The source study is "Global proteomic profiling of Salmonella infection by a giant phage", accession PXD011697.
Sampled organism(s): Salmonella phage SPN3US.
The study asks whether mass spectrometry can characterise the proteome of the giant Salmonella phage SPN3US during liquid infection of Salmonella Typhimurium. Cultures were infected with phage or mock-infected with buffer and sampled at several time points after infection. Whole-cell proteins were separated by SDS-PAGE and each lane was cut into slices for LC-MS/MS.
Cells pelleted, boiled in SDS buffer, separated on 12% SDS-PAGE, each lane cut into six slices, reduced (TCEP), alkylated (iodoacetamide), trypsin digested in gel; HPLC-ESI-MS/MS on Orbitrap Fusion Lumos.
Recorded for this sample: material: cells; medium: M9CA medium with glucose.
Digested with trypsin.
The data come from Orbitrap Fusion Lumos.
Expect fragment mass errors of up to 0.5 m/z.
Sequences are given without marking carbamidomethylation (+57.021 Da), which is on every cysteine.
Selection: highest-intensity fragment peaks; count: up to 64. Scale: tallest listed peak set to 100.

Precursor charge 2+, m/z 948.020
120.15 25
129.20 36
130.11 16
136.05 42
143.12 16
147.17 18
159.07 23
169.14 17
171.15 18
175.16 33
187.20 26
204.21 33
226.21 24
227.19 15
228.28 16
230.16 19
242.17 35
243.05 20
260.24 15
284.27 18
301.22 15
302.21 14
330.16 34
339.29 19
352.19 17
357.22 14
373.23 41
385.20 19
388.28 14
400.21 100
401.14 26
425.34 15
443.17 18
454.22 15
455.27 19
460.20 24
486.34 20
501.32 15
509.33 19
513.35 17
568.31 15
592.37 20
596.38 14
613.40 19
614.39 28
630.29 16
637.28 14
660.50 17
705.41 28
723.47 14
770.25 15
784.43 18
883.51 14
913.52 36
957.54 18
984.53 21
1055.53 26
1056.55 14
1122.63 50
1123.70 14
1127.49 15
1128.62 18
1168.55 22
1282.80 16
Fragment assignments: 147.17 [y1+ +K]; 460.20 [y4+ +SPE]; 913.52 [y8+]; 984.53 [y9+ +A]; 1055.53 [y10+ +A]; 1168.55 [y11+ +I]; 242.17 [b2+ +LQ]; 501.32 [b4+ +MQ]; 614.39 [b5+ +L]; 129.20 [y1-H2O+]; 596.38 [b5-H2O+]; 373.23 [y3+ or b3+]; 1056.55 [y10+ isotope]
Match: LQMQLIIAAPENISPEK
Chance of being right: 0.99
PTMs: none | Intensity explained: 23% | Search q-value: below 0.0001 | Order not fixed by the main ion series: L1-Q2, M3-Q4, P10-I13, S14-E16